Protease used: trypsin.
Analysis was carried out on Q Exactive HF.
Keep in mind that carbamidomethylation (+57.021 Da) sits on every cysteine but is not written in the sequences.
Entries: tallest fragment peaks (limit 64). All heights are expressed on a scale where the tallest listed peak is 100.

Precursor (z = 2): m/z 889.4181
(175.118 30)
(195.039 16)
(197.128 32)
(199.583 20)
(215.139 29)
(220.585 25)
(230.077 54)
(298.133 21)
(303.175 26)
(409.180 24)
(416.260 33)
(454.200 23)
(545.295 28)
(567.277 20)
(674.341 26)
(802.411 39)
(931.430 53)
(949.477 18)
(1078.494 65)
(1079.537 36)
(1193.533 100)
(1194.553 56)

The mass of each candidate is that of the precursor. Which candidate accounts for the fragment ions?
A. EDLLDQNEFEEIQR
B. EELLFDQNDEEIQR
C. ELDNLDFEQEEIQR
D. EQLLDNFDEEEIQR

The answer is ELDNLDFEQEEIQR, option C. b and y ions with a match: 5 for A, 5 for B, 8 for C and 5 for D.

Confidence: very high
Interpreted peaks: 1193.533 y9, 1078.494 y8, 230.077 int. DN, 931.430 y7, 802.411 y6, 416.260 y3, 175.118 y1, 215.139 a2, 545.295 y4, 674.341 y5, 303.175 y2, 454.200 b4-H2O, 567.277 b5-H2O